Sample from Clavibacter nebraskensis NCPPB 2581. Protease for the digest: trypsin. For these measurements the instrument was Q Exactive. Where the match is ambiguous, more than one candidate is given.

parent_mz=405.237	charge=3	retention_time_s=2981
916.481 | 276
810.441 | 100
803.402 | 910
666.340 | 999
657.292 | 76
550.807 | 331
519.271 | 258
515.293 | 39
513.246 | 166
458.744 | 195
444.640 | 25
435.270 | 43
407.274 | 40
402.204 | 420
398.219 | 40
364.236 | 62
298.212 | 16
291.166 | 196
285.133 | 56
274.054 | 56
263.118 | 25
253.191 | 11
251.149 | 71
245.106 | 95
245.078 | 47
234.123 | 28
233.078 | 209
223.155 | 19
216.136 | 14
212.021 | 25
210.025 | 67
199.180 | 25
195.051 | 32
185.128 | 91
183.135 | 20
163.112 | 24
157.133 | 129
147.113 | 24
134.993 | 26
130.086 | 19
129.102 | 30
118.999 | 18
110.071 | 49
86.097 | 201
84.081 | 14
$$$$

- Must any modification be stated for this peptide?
  The answer is no.

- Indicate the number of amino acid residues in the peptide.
  The peptide has 11 residues.

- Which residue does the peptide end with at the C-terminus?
  K, that is, lysine.

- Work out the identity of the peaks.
  y1	147.113
y3	291.166
y5	519.271
y6	666.340
y7	803.402
y7^2	402.204
y8	916.481
y8^2	458.744
y9^2	515.293
y10^2	550.807
b2	185.128
b3	298.212
y1-18	129.102
y1-17	130.086
y2-18	216.136
a2	157.133
int(LH-28)	223.155
int(LH)	251.149
int(HF)	285.133
int(LLH)	364.236
int(LHF)	398.219
int(ALLH)	435.270
int(HFID)	513.246
imm. K-17	84.081
imm. L/I	86.097
imm. H	110.071

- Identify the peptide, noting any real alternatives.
  IALLHFIDGSK (very strong, 99%)

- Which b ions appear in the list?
  b2 and b3.

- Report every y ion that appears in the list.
  y1, y3, y5, y6, y7, y8, y9 and y10.